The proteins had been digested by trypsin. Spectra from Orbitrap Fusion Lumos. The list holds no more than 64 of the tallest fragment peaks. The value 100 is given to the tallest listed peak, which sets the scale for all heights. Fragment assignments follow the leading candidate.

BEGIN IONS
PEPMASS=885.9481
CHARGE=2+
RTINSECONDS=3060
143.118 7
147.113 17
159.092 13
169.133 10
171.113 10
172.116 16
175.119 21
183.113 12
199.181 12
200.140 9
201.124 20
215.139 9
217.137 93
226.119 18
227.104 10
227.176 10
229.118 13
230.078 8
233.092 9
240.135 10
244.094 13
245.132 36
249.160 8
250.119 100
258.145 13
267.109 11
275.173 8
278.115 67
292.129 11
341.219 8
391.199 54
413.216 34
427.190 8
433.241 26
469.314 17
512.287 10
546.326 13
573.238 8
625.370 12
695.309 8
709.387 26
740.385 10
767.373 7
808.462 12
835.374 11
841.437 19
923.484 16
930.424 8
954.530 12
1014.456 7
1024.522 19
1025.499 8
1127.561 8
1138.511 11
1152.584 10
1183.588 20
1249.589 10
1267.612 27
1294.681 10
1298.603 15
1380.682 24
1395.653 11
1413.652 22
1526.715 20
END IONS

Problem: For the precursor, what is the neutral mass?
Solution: It is 1769.882 Da, since (m/z − 1.00728) × 2 gives that value.

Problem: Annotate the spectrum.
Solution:
- 147.113: y1
- 275.173: y2
- 433.241: y4
- 546.326: y5
- 709.387: y6
- 808.462: y7
- 923.484: y8
- 1024.522: y9
- 1152.584: y10
- 1267.612: y11
- 1380.682: y12
- 278.115: b2
- 391.199: b3
- 258.145: y2-17
- 1249.589: y11-18
- 250.119: a2

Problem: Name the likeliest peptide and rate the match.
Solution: NYILDQTN[Deamidated]VYLSAQK
Match probability: 0.99

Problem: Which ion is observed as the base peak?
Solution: m/z 250.119 represents a2, namely the first 2 residues (NY), charge 1+, minus CO.

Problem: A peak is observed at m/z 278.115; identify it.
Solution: The peak at m/z 278.115 comes from b2, that is, the first 2 residues (NY), charge 1+.